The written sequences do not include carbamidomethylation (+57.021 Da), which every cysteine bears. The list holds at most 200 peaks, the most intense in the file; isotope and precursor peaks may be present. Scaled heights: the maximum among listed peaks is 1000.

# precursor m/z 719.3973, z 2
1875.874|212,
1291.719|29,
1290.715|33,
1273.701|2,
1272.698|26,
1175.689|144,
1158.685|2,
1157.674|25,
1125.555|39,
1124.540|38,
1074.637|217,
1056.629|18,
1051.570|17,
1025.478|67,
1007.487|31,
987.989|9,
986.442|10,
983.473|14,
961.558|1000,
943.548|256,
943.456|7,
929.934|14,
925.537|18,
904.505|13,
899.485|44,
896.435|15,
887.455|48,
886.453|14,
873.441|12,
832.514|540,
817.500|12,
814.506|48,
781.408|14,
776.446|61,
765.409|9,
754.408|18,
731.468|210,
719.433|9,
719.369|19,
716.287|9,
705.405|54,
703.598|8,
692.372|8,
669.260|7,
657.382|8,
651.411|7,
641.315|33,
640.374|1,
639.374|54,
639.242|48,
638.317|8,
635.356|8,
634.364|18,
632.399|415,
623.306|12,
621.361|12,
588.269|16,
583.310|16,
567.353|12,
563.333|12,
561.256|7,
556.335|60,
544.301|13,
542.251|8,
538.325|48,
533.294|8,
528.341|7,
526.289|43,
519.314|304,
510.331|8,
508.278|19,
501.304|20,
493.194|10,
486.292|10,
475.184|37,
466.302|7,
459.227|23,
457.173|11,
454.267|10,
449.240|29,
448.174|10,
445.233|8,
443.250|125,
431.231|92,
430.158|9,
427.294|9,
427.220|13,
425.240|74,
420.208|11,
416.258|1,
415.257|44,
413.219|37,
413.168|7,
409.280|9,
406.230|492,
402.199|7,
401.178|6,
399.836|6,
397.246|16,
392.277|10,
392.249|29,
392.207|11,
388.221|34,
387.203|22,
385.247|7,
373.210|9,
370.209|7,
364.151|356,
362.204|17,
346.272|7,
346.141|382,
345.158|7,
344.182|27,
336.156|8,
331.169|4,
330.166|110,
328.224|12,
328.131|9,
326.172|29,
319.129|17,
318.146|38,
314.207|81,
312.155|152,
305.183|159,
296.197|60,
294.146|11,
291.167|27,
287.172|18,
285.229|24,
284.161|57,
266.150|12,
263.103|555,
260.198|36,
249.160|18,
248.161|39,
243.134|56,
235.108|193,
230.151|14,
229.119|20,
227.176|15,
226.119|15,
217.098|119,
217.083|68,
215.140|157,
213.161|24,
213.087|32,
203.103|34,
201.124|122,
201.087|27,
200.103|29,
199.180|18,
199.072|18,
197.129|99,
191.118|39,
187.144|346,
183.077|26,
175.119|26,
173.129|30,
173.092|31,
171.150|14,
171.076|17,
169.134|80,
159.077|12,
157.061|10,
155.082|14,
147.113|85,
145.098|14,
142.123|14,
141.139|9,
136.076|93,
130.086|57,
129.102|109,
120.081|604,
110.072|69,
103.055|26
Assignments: 120.081 -> imm. F; 129.102 -> y1-H2O+; 130.086 -> y1-NH3+; 147.113 -> y1+; 159.077 -> TG internal; 173.129 -> TV-CO internal; 187.144 -> TI-CO internal; 197.129 -> TI-H2O internal; 199.072 -> DT-H2O internal; 199.180 -> LI-CO internal; 201.124 -> TV internal; 213.161 -> VL internal; 215.140 -> TI internal; 217.083 -> DT internal; 227.176 -> LI internal; 230.151 -> y2-H2O+; 235.108 -> a2+; 243.134 -> IE internal; 248.161 -> y2+; 263.103 -> b2+; 287.172 -> y3-H2O+; 296.197 -> TVL-H2O internal; 305.183 -> y3+; 312.155 -> DTI-H2O internal; 314.207 -> TVL internal; 326.172 -> TIE-H2O internal; 328.224 -> LIT internal; 330.166 -> DTI internal; 331.169 -> DTI internal isotope; 336.156 -> a3+; 344.182 -> TIE internal; 346.141 -> b3-H2O+; 364.151 -> b3+; 373.210 -> ITGT internal; 385.247 -> LITG internal; 388.221 -> y4-H2O+; 406.230 -> y4+; 427.294 -> TVLI internal; 443.250 -> IETV internal; 445.233 -> TIET internal; 459.227 -> b4-H2O+; 501.304 -> y5-H2O+; 519.314 -> y5+; 588.269 -> b5-H2O+; 632.399 -> y6+; 731.468 -> y7+; 814.506 -> y8-H2O+; 832.514 -> y8+; 943.548 -> y9-H2O+; 961.558 -> y9+; 1056.629 -> y10-H2O+; 1074.637 -> y10+; 1157.674 -> y11-H2O+; 1158.685 -> y11-H2O+ isotope; 1175.689 -> y11+; 1272.698 -> y12-H2O+; 1273.701 -> y12-H2O+ isotope; 1290.715 -> y12+; 1291.719 -> y12+ isotope
Peptide matches:
1. FDTIETVLITGTK | 99%
Calculated mass: 1436.7763 Da | Precursor error: +2.6 ppm | Intensity explained: 73% | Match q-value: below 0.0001 | Protein match: Response regulator (FUT82_13040, A0A0B7GU24) | Residues: 203-215 | Neutral mass: 1436.780 Da | Order not fixed by the main ion series: none

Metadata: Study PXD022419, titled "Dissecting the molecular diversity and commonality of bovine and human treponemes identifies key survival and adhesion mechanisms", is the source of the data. The sample: organism: Treponema phagedenis; material: cell pellet. The proteins were cleaved with trypsin. Acquisition instrument: Q Exactive.